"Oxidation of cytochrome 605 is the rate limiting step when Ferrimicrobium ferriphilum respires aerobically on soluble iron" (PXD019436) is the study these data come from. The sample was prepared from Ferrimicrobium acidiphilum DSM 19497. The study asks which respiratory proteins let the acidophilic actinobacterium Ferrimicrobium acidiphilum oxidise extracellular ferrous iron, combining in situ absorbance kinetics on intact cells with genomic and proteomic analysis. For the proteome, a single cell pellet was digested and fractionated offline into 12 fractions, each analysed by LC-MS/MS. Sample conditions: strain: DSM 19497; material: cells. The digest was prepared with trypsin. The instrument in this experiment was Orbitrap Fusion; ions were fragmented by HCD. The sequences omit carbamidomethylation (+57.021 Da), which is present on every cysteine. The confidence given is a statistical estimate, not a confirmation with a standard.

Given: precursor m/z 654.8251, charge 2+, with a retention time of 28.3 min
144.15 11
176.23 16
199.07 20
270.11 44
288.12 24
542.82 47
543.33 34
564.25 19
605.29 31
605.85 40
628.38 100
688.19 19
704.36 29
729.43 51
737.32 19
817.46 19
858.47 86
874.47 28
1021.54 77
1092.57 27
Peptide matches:
1) DTAYETPGVLSR	probable
Modifications: none; Mass error: -0.1 ppm; Share of listed intensity explained: 58%; Protein: DNA-directed RNA polymerase subunit beta (rpoB, A0A0D8FWV3); Location: 299-310; Protein's organism: Ferrimicrobium acidiphilum; Observed mass: 1307.636 Da; Peptide ends: one end was not made by the enzyme; Order not shown by the fragments: D1-T2, P7-R12
Peaks accounted for: b2-H2O+ (199.07); b3-H2O+ (270.11); b3+ (288.12); y6+ (628.38); y7+ (729.43); y8+ (858.47); y9+ (1021.54); y10+ (1092.57)